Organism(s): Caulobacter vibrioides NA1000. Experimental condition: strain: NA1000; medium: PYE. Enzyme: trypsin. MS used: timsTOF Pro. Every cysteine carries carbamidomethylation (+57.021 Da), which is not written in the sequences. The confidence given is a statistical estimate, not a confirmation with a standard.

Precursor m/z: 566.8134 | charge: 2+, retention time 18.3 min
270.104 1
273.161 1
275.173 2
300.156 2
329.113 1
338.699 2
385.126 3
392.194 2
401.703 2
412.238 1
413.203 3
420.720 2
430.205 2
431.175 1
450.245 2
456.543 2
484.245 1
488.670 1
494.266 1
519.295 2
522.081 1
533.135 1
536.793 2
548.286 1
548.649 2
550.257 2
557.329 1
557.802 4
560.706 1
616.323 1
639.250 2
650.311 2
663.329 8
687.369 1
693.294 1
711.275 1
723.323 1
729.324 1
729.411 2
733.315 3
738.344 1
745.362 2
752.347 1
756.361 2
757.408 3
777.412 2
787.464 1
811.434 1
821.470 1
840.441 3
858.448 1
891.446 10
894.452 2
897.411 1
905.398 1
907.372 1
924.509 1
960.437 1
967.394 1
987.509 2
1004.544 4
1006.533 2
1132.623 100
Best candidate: KLDLSEATQK (confident)
Mods: none; Precursor error: -1.2 ppm; Bonds covered: 6 of 9; Protein: Glutathione S-transferase (CCNA_02569, A0A0H3CA44); Position in protein: 122-131; Organism: Caulobacter vibrioides; Precursor neutral mass: 1131.612 Da; Order not fixed by the main ion series: D3-L4, E6-A7, Q9-K10
Peaks accounted for: y2 (275.173), y6 (663.329), y8 (891.446), y9 (1004.544), b5 (557.329), b7 (757.408), b8 (858.448), y9-NH3 (987.509), b8-H2O (840.441), b8-H2O^2 (420.720), a7 (729.411), p-H2O^2 (557.802), p (1132.623)